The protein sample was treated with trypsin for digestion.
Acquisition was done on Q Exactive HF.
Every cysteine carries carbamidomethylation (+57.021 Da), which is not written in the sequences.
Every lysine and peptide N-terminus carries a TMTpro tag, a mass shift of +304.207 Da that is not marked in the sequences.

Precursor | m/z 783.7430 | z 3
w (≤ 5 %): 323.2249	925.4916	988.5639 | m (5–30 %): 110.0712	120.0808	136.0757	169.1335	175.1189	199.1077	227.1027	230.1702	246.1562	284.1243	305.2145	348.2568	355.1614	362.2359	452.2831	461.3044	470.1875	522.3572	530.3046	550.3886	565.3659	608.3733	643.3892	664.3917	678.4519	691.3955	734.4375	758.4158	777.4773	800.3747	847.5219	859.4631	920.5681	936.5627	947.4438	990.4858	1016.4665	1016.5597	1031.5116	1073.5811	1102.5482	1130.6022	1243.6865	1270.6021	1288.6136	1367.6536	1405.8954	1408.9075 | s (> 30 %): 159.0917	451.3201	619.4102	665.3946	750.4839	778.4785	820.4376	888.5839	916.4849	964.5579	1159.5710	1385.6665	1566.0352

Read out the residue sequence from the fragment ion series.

Precursor (3+) at m/z 783.7430: neutral mass 2348.207 Da.

Start at 19.018 (water plus a proton) and follow the y series from the C-terminus:
y1 175.1189: +156.1011 = R
y2 246.1562: +71.0373 = A
y? 530.3046: +284.1484 = a gap that fits Q + R (order open)
y? 643.3892: +113.0846 = L/I
y? 758.4158: +115.0266 = D
y? 859.4631: +101.0473 = T
y? 916.4849: +57.0218 = G
y? 1031.5116: +115.0267 = D
y? 1102.5482: +71.0366 = A
y? 1159.5710: +57.0228 = G
y? 1288.6136: +129.0426 = E
y? 1385.6665: +97.0529 = P
Subtracting the last y ion from MH+: 963.55 = an unread stretch

For the b series, read from the N-terminus and start from a proton (1.007):
b1 362.2359: +361.2286 = G with the terminal +304.21
b2 461.3044: +99.0685 = V
b3 608.3733: +147.0689 = F
b4 665.3946: +57.0213 = G
b5 778.4785: +113.0839 = L/I
b6 964.5579: +186.0794 = W

Sequence with mass gaps: GVFGLWPEGADGTDL[gap 284.1484]AR. Read L as L or I.

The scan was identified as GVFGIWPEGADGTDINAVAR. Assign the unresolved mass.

Gap 284.1484 -> NAV (284.148)
The whole peptide comes to 2348.209 Da, against 2348.207 measured.

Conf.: 0.99
Assignments:
778.4785 → b5+
1385.6665 → y14+
159.0917 → W immonium
665.3946 → b4+
916.4849 → y9+
1159.5710 → y12+
964.5579 → b6+
750.4839 → a5+
1031.5116 → y10+
643.3892 → y6+
1288.6136 → y13+
120.0808 → F immonium
227.1027 → internal-PE
461.3044 → b2+
199.1077 → internal-PE-CO
758.4158 → y7+
608.3733 → b3+
1102.5482 → y11+
284.1243 → internal-PEG
936.5627 → a6+
1367.6536 → y14-H2O+
305.2145 → cleaved tag
175.1189 → y1+
859.4631 → y8+
1270.6021 → y13-H2O+
530.3046 → y5+
470.1875 → internal-PEGAD
246.1562 → y2+
362.2359 → b1+
355.1614 → internal-PEGA